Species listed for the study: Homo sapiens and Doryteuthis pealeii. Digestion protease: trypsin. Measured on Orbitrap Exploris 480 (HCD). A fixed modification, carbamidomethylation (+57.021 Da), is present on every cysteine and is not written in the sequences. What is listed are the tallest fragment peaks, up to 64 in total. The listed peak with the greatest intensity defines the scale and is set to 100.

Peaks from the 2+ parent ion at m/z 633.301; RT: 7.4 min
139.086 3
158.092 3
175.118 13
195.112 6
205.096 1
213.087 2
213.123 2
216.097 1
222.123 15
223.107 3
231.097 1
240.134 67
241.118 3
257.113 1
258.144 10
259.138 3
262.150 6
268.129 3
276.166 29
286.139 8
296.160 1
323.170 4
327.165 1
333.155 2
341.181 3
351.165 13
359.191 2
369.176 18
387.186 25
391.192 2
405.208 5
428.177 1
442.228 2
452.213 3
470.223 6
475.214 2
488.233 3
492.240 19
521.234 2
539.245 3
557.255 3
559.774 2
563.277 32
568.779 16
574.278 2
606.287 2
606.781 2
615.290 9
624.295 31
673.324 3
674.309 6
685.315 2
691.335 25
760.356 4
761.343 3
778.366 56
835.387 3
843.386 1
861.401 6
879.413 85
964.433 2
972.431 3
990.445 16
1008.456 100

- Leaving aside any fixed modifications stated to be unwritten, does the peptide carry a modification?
  None to report.

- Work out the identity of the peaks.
  175.118 [y1], 276.166 [y2], 405.208 [y3], 492.240 [y4], 563.277 [y5], 691.335 [y6], 778.366 [y7], 879.413 [y8], 1008.456 [y9], 568.779 [y10++], 258.144 [b2], 387.186 [b3], 488.233 [b4], 158.092 [y1-NH3], 259.138 [y2-NH3], 475.214 [y4-NH3], 673.324 [y6-H2O], 674.309 [y6-NH3], 760.356 [y7-H2O], 761.343 [y7-NH3], 559.774 [y10-H2O++], 240.134 [b2-H2O], 241.118 [b2-NH3], 369.176 [b3-H2O], 470.223 [b4-H2O], 557.255 [b5-H2O], 685.315 [b6-H2O], 843.386 [b8-H2O], 972.431 [b9-H2O], 359.191 [a3], 624.295 [precursor-H2O++], 213.087 [internal-ET-H2O], 216.097 [internal-SQ], 231.097 [internal-ET]

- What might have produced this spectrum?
  EKETSQASETR [firm, 99%]

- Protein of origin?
  Kinesin heavy chain (P21613, Doryteuthis pealeii), residues 686 to 696.

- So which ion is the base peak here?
  The peak at m/z 1008.456 is assigned to y9, which represents the last 9 residues (ETSQASETR), charge 1+.

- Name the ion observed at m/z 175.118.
  Ion: y1. m/z: 175.118. Corresponds to the last residue (R), charge 1+.

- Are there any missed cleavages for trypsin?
  Yes; the enzyme missed 1, after K2.